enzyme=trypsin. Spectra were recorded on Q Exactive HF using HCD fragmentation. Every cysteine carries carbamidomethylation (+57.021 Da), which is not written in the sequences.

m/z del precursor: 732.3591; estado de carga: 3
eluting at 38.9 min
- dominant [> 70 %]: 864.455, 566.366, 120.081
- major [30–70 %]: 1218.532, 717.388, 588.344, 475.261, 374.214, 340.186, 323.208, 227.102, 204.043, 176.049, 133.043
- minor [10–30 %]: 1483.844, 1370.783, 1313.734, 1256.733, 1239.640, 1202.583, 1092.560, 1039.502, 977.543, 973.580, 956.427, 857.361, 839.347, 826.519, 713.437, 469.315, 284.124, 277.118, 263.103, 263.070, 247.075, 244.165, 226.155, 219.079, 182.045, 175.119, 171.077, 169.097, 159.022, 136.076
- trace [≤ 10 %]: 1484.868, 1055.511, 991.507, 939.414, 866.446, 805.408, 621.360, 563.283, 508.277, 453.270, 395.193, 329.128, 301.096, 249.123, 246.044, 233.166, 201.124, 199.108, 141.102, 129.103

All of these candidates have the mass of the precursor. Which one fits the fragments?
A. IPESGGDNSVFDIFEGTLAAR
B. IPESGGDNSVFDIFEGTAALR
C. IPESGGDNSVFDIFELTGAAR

C; IPESGGDNSVFDIFELTGAAR. Counting the matched b and y ions gives 11 for A, 11 for B and 13 for C.

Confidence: 0.99
Marked peaks: 120.081: imm(F) | 864.455: y8+ | 1218.532: b12+ | 374.214: y4+ | 717.388: y7+ | 340.186: b3+ | 588.344: y6+ | 475.261: y5+ | 839.347: b9-H2O+ | 956.427: b10+ | 857.361: b9+ | 1239.640: y11+ | 1092.560: y10+ | 175.119: y1+ | 977.543: y9+ | 939.414: b10-NH3+